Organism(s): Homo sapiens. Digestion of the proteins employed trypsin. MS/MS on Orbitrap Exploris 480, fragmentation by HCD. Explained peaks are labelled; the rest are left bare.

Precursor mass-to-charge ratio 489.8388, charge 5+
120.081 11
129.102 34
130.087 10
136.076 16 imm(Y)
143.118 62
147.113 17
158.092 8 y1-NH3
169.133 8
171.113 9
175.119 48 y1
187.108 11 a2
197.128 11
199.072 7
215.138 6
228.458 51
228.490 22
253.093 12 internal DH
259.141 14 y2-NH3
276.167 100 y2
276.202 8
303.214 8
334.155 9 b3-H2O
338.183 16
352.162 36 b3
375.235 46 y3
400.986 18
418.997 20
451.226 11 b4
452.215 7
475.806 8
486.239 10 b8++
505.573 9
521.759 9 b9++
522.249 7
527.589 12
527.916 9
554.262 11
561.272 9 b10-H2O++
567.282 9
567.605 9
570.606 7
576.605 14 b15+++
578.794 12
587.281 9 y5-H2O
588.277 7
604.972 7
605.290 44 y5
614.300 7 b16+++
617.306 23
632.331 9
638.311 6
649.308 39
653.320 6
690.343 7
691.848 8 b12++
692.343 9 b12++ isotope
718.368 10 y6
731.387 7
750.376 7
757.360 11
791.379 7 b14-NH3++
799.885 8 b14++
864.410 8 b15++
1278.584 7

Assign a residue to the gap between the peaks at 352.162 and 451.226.
The residue mass of valine (V) is 99.068, which matches the gap of 99.064.

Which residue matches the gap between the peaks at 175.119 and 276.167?
The gap equals 101.048 and corresponds to threonine (T), which has a residue mass of 101.048.

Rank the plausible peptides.
VDHVSNYRAPKDSEEIDDVTR (99%)

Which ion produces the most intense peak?
The m/z 276.167 peak is y2, meaning the last 2 residues (TR), charge 1+.

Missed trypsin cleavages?
2 left uncut: after R8 and K11.

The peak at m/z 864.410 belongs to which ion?
That's b15++ at m/z 864.410, in other words the first 15 residues (VDHVSNYRAPKDSEE), charge 2+.

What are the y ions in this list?
y1, y2, y3, y5 and y6.